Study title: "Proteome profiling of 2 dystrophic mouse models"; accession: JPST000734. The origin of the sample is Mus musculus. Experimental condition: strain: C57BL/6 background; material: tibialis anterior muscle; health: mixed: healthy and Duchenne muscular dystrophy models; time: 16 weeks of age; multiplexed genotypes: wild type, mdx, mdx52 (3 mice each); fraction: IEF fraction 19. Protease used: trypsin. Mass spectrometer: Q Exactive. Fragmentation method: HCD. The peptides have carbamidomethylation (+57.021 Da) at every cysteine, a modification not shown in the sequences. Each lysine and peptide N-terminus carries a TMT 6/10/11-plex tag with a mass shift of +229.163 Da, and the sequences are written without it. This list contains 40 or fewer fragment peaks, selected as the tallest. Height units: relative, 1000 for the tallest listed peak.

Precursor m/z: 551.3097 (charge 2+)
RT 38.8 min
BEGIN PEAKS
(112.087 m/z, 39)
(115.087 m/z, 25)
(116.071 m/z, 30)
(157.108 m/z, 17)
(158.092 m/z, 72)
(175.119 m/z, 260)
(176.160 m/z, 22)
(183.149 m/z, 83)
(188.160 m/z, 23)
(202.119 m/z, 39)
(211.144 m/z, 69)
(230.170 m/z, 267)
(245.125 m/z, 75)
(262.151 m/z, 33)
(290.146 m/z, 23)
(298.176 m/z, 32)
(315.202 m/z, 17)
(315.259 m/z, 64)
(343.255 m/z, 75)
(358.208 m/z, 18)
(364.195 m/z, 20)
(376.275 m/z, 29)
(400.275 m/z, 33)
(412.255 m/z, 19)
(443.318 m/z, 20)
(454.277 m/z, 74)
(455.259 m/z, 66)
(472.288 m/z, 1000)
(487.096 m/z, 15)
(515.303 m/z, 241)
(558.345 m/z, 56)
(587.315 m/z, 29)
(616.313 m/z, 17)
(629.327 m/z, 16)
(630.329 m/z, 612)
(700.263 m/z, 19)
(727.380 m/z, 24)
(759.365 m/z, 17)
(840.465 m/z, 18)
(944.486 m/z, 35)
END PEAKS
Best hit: LGDDPLSR
Chance of being right: 0.99
PTMs: only the fixed ones
Chemical formula: C44[13C]4H81N12[15N]O16
Calculated mass: 1100.6029 Da
Cleavages seen: 7 of 7
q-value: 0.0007
From protein: Eukaryotic translation initiation factor 3 subunit A (Eif3a, P23116)
Fragment annotation: 112.087 is immonium R-NH3 | 157.108 is y(1)-H2O | 158.092 is y(1)-NH3 | 175.119 is y(1) | 183.149 is int(PL-CO) | 211.144 is int(PL) | 230.170 is cleaved tag | 245.125 is y(2)-NH3 | 262.151 is y(2) | 298.176 is int(PLS) | 315.259 is a(1) | 343.255 is b(1) | 358.208 is y(3)-NH3 | 400.275 is b(2) | 454.277 is y(4)-H2O | 455.259 is y(4)-NH3 | 472.288 is y(4) | 515.303 is b(3) | 587.315 is y(5) | 630.329 is b(4) | 727.380 is b(5) | 759.365 is y(7) | 840.465 is b(6)